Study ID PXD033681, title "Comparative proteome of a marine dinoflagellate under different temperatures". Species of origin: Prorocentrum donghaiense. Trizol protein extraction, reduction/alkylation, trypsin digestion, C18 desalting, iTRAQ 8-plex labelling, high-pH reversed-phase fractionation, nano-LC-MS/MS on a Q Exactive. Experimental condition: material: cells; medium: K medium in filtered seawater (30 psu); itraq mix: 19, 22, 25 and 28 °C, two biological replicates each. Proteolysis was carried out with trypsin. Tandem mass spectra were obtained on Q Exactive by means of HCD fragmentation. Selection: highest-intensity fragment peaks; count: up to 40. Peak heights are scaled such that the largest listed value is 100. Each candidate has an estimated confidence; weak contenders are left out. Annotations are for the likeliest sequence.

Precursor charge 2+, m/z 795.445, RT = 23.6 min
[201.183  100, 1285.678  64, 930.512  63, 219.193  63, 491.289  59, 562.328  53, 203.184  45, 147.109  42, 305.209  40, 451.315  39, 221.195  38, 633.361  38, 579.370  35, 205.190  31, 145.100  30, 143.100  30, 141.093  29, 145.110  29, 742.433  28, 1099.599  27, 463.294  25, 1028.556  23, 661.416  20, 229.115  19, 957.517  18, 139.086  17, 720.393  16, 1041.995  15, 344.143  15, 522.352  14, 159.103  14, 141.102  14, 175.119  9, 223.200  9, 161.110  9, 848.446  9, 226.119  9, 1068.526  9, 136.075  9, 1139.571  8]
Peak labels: 451.315 (y1 +K[iTRAQ8plex]), 522.352 (y2 +A), 579.370 (y3 +G), 742.433 (y4 +Y), 957.517 (y6 +SQ), 1028.556 (y7 +A), 1099.599 (y8 +A), 491.289 (b1 +[iTRAQ8plex]-W), 562.328 (b2 +A), 633.361 (b3 +A), 720.393 (b4 +S), 848.446 (b5 +Q), 1068.526 (b7 +YG), 1139.571 (b8 +A), 463.294 (a1), 136.075 (Imm-Y), 305.209 (tag ion)
Top hit: [iTRAQ8plex]-WAASQYGAK[iTRAQ8plex]
Match confidence: very strong
Modified residues: an iTRAQ 8-plex tag on the N-terminus and an iTRAQ 8-plex tag on K9
Intensity explained: 38%
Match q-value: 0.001
From protein: Glutathione-disulfide reductase (PCOR1329_LOCUS68537, A0ABN9WLP2)
Position in protein: 110-118
Order taken from the database: none